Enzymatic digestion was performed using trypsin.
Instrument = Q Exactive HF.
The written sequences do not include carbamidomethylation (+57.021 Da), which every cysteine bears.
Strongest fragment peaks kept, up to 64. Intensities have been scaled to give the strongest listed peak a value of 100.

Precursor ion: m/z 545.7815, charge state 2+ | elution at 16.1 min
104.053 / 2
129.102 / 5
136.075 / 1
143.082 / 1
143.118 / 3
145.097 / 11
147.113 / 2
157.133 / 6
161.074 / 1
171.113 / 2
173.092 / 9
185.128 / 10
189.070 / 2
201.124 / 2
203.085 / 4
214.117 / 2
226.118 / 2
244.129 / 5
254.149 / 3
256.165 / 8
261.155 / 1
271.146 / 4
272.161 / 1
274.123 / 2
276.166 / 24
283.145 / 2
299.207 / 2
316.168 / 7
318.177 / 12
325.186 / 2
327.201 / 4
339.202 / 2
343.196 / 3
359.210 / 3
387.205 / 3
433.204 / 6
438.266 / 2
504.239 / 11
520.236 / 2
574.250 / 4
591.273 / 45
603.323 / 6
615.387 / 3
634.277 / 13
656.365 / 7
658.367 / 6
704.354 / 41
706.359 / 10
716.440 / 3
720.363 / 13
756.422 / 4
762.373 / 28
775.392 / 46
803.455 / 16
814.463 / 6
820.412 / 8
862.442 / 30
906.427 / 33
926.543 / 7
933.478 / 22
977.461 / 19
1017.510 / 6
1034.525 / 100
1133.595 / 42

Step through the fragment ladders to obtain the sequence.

The neutral mass calculated from the precursor m/z 545.7815 and charge 2+ is 1089.548 Da.

With water plus a proton (19.018) as the starting point, the y ladder from the C-terminus reads:
y1 147.113: +128.095 = K
y2 261.155: +114.042 = N
y3 318.177: +57.022 = G
y4 433.204: +115.027 = D
y5 504.239: +71.035 = A
y6 591.273: +87.034 = S
y7 704.354: +113.081 = L/I
y8 775.392: +71.038 = A
y9 906.427: +131.035 = M
y10 977.461: +71.034 = A
What remains between the final y ion and the whole peptide (MH+)? 113.09 = L/I

b series, read from the N-terminus, starting from a proton (1.007):
b2 185.128: +184.121 = a gap consistent with A + L/I
b3 316.168: +131.040 = M
b4 387.205: +71.037 = A

Assigned peptide LAMAISADGNK, theoretical mass 1089.549 Da. Caveat: nothing in these steps tells L from I.

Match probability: 0.99
Annotation: 775.392 y(8), 591.273 y(6), 704.354 y(7), 906.427 y(9), 977.461 y(10), 318.177 y(3), 504.239 y(5), 185.128 b(2), 316.168 b(3), 157.133 a(2), 433.204 y(4), 129.102 y(1)-H2O, 244.129 y(2)-NH3, 574.250 y(6)-NH3, 387.205 b(4), 343.196 int. AISA, 254.149 int. AIS-H2O, 359.210 a(4), 104.053 Imm-M, 147.113 y(1), 274.123 int. AMA, 261.155 y(2), 272.161 int. AIS